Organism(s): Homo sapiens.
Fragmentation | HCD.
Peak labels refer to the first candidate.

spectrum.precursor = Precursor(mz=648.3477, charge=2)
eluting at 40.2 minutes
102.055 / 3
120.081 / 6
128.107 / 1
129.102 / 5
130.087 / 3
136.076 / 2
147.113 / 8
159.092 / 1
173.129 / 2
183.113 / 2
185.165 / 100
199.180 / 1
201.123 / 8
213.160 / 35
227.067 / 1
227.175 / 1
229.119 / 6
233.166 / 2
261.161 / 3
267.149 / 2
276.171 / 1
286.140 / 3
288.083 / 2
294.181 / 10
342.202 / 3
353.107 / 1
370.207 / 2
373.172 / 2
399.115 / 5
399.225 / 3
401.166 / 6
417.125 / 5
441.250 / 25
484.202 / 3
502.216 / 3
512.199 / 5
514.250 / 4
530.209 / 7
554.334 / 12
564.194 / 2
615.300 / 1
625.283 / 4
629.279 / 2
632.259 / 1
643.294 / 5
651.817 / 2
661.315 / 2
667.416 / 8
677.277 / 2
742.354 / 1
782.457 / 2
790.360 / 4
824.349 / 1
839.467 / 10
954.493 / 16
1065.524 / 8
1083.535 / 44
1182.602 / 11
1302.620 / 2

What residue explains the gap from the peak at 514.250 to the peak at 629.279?
Observed difference: 115.029. Matching residue: aspartate (D). Residue mass: 115.027.

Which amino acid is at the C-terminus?
That is lysine (K).

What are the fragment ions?
147.113 y_1
294.181 y_2
441.250 y_3
554.334 y_4
667.416 y_5
839.467 y_7
954.493 y_8
1083.535 y_9
1182.602 y_10
213.160 b_2
342.202 b_3
514.250 b_5
629.279 b_6
742.354 b_7
129.102 y_1-H2O
130.087 y_1-NH3
276.171 y_2-H2O
1065.524 y_9-H2O
185.165 a_2
199.180 internal II-CO
201.123 internal VE-CO
227.175 internal II
229.119 internal VE
233.166 internal IF-CO
261.161 internal IF
286.140 internal GDI
288.083 internal DGD
399.225 internal GDII
401.166 internal VEDG
417.125 internal EDGD
102.055 immonium E
120.081 immonium F

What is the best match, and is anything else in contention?
IVEDGDIIFFK
Posterior probability: 99%

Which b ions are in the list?
b2, b3, b5, b6 and b7.

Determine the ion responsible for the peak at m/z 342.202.
m/z 342.202 is due to b_3, that is, the first 3 residues (IVE), charge 1+.